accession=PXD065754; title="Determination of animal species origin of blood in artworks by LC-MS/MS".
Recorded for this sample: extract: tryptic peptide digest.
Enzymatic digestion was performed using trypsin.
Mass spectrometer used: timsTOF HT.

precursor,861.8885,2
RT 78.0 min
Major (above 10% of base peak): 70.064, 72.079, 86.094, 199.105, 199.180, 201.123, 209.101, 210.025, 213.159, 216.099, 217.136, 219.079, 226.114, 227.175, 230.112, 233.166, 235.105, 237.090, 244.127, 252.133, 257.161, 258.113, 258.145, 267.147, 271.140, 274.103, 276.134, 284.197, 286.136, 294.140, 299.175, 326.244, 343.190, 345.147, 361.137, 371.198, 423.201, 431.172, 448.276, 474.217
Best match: FFQSFGDLSSADAIMS
Probability: 0.55
Competing matches: none
Peak assignments:
  237.090 y2
  267.147 a2
  423.201 b3
  86.094 immonium L/I
  274.103 SAD internal
  361.137 SSAD internal
  219.079 y2-H2O